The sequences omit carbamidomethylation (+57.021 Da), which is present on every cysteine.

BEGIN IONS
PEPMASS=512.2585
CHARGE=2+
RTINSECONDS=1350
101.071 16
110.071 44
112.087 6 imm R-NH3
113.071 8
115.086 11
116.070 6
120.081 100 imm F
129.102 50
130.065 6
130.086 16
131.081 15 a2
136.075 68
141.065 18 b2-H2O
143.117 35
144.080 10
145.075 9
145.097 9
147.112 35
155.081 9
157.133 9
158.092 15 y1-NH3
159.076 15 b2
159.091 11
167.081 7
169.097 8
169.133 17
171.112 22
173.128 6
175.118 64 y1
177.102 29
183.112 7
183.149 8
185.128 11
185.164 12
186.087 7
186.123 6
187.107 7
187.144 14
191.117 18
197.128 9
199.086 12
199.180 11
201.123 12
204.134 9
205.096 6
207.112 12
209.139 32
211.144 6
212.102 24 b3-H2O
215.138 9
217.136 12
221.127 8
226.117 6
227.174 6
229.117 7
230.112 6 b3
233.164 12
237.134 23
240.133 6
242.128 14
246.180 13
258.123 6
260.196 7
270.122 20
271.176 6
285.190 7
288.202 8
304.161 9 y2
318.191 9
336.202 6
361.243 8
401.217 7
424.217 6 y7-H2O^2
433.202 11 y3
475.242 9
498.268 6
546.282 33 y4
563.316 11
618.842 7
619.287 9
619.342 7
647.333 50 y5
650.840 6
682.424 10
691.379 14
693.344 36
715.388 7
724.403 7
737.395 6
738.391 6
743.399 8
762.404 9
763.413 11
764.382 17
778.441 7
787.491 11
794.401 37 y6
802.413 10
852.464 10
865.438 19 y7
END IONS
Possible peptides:
* GTAFTLEER (0.99)
Mods: none | Molecular formula: C44H70N12O16 | Calculated mass: 1022.5033 Da | Share of listed intensity explained: 29% | Cleavages seen: 7 of 8 | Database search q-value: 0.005 | Measured neutral mass: 1022.502 Da | Order not fixed by the main ion series: G1-T2

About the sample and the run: Sample details: organism: Homo sapiens; material: ancient dental calculus; protein fraction: insoluble (GuHCl). The protease here was trypsin.